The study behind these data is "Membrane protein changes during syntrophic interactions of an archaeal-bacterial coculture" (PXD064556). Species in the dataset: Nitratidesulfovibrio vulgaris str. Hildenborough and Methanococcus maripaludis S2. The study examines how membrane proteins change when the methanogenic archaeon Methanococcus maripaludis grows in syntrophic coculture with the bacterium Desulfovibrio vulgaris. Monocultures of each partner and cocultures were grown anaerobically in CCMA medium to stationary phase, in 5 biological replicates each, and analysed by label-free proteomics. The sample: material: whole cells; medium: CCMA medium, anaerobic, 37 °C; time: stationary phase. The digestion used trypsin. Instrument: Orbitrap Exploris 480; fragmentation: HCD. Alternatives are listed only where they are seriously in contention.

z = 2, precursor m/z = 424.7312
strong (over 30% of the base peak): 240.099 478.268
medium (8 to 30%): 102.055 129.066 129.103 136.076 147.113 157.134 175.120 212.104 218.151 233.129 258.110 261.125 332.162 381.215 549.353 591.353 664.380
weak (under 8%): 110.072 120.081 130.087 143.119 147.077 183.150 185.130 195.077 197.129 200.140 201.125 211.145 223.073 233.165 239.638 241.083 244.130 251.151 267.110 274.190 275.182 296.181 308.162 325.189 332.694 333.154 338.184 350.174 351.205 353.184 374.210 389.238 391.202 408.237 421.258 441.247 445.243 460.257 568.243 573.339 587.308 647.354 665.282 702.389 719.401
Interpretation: EQLPYAK
How sure: 99%
Modifications: none
Formula: C39H61N9O12
Bonds covered: 5 of 6
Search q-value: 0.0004
Protein's organism: Nitratidesulfovibrio vulgaris
Fragment assignments: 102.055 -> a1, 129.103 -> y1-H2O, 130.087 -> y1-NH3, 136.076 -> imm(Y), 147.113 -> y1, 183.150 -> LP-CO internal, 200.140 -> y2-H2O, 201.125 -> y2-NH3, 211.145 -> LP internal, 218.151 -> y2, 233.129 -> PY-CO internal, 239.638 -> y4++, 240.099 -> b2-H2O, 241.083 -> b2-NH3, 258.110 -> b2, 261.125 -> PY internal, 296.181 -> y5++, 332.162 -> PYA internal, 353.184 -> b3-H2O, 374.210 -> LPY internal, 381.215 -> y3, 445.243 -> LPYA internal, 460.257 -> y4-H2O, 478.268 -> y4, 591.353 -> y5, 702.389 -> y6-NH3